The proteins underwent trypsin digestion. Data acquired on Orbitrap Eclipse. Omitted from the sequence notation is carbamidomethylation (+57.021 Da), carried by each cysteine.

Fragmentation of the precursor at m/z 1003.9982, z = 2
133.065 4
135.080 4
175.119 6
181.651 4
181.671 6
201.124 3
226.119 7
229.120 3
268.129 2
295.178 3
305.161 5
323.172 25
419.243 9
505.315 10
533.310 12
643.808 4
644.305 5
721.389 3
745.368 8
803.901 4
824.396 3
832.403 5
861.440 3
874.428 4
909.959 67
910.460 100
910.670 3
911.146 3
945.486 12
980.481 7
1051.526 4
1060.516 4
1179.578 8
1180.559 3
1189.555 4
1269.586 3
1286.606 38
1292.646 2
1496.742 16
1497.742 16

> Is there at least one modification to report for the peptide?
No, none.

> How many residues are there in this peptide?
Residues: 18.

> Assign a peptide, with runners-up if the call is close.
STPPQPIPEDLSPNDLMR, 99%

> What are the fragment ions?
y16(2+) M+1	910.460
y16(2+)	909.959
y11	1286.606
internal PPQ	323.172
y13 M+1	1497.742
y13	1496.742
y8	945.486
internal PPQPI	533.310
y3	419.243
y6	745.368
internal PQ	226.119
y1	175.119
y11(2+) M+1	644.305
y7	832.403
y11(2+)	643.808
y14-H2O(2+)	803.901
y10	1189.555
y9	1060.516
internal LS	201.124
b7	721.389
internal DL	229.120
y15(2+)	861.440
y11-NH3	1269.586
b3-H2O	268.129

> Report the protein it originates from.
Putative diacyglycerol O-acyltransferase Rv2484c (Rv2484c, P9WKB3), residues 171 to 188.